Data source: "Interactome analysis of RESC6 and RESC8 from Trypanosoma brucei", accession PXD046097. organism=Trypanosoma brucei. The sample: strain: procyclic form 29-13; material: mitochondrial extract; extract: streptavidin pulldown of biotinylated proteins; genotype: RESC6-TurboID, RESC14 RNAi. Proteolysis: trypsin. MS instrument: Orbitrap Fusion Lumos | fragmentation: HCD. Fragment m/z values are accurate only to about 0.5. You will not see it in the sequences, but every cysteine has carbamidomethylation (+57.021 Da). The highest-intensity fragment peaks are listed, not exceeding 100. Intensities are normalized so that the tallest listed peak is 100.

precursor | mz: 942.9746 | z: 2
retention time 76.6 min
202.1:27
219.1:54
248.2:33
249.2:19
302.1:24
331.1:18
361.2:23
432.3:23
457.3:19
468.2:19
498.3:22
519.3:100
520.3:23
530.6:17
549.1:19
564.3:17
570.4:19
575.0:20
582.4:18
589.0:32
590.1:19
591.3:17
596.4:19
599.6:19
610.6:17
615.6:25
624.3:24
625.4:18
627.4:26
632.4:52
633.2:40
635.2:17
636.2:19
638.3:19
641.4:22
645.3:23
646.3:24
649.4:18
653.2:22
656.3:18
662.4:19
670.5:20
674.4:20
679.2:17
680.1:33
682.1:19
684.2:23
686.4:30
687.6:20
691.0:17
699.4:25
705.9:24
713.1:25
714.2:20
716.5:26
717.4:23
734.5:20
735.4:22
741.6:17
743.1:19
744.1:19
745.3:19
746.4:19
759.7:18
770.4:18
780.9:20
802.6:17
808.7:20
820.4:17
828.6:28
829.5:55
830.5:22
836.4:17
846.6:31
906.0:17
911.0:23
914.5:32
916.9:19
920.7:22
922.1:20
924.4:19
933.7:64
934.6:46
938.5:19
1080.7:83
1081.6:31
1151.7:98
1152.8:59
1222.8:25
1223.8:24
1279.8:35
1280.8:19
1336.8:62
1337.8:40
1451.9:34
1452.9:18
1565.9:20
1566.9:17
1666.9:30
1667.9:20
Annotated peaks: y2 248.2 | y3 361.2 | y4 432.3 | y5 519.3 | y6 632.4 | y8 846.6 | y9 933.7 | y10 1080.7 | y11 1151.7 | y12 1222.8 | y13 1279.8 | y14 1336.8 | y15 1451.9 | y16 1565.9 | y17 1666.9 | b2 219.1 | b8 734.5 | y8-18 828.6 | b3-18 302.1 | b7-18 645.3 | b7-17 646.3 | a10 924.4 | y5 iso1 520.3 | y10 iso1 1081.6 | y11 iso1 1152.8 | y12 iso1 1223.8 | y13 iso1 1280.8 | y14 iso1 1337.8 | y15 iso1 1452.9 | y16 iso1 1566.9 | y17 iso1 1667.9
Assignment: AM[Oxidation]TNDGGAAFSTLISALTK, almost certain
PTMs: oxidation on M2
Calculated mass: 1883.9299 Da
Precursor mass error: +2.5 ppm
Organism: Trypanosoma brucei
Observed mass: 1883.935 Da